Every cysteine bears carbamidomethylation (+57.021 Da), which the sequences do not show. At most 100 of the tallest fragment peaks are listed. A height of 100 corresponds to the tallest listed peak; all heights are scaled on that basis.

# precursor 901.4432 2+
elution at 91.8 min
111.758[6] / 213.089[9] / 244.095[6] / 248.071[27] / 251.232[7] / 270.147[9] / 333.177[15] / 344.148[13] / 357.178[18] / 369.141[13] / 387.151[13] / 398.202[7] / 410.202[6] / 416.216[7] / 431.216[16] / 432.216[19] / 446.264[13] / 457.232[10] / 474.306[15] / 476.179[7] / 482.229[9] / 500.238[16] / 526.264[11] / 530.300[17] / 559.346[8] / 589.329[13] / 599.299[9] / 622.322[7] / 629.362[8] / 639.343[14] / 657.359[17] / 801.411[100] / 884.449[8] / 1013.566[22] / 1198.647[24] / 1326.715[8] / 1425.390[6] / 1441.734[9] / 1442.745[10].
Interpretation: SCIDQGQLVPDDVISR, 0.99
PTMs: only the fixed ones
Calculated mass: 1800.8676 Da
Precursor mass error: +2.3 ppm
Intensity explained: 49%
Backbone bonds with an ion: 8 of 15
Source protein: GTP:AMP phosphotransferase AK3, mitochondrial (ak3, F1R4S7)
Location: 57-72
Protein's organism: Danio rerio
Order not shown by the fragments: S1-C2, G6-Q7, L8-V9, P10-D11, V13-R16
Peak identities: 213.089 int. PD, 244.095 int. DQ, 248.071 b(2), 357.178 int. IDQ, 474.306 y(4), 476.179 b(4), 589.329 y(5), 801.411 y(7), 1013.566 y(9), 1198.647 y(11), 1326.715 y(12), 1441.734 y(13), 1442.745 y(13) iso1

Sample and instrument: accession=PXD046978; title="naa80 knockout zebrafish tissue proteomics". organism=Danio rerio. Experimental condition: material: gut; genotype: wild type. Enzymatic digestion was performed using trypsin. Fragment spectra were generated by HCD and measured on Orbitrap Exploris 480.